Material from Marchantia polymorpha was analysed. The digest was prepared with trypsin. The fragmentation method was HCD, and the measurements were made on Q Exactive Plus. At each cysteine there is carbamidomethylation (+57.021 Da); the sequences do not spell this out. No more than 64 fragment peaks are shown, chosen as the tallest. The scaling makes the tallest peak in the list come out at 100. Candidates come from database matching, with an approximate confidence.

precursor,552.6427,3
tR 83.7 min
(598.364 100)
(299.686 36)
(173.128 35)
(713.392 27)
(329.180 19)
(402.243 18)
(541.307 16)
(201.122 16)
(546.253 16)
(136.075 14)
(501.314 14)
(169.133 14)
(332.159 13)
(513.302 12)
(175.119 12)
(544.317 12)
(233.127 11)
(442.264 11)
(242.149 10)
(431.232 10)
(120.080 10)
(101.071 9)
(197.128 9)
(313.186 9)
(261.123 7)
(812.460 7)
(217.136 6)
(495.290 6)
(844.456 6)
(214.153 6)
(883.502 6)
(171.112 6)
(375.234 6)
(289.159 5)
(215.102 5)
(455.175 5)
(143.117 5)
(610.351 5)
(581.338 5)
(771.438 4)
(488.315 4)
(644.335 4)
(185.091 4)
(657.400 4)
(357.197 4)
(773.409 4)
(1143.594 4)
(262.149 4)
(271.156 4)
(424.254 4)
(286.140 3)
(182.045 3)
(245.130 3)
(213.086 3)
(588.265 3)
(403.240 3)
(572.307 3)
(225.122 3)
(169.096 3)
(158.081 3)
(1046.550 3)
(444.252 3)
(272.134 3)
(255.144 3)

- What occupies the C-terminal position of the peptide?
  Arginine (R).

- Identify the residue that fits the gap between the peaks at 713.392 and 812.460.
  Observed 99.068, residue mass 99.068, matched to valine (V).

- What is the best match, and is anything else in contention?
  SIQLAPYAVDPVLNR (confidence 0.99)

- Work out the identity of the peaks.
  immonium Q 101.071, immonium Y 136.075, int(AV-CO) 143.117, int(AP) 169.096, int(PV-CO) 169.133, int(AV) 171.112, a2 173.128, y1 175.119, int(DP-CO) 185.091, int(PV) 197.128, b2 201.122, int(DP) 213.086, int(IQ-CO) 214.153, int(VD) 215.102, int(PY-CO) 233.127, int(IQ) 242.149, int(PY) 261.123, y2-NH3 272.134, int(AVD) 286.140, y2 289.159, y5 2+ 299.686, int(QLA) 313.186, b3 329.180, int(APY) 332.159, y6 2+ 357.197, y3 402.243, b4-H2O 424.254, b4 442.264, b5-H2O 495.290, y4 501.314, b5 513.302, int(PYAVD) 546.253, y10 2+ 572.307, y5-NH3 581.338, y5 598.364, b6 610.351, y6 713.392, b7 773.409, y7 812.460, b8 844.456, y8 883.502, y9 1046.550, y10 1143.594
Likely also present: LMDLDPTTNLLQQR (3+, m/z 553.29): b2 245.130, y3 431.232, y4 544.317, b5 588.265, y5 657.400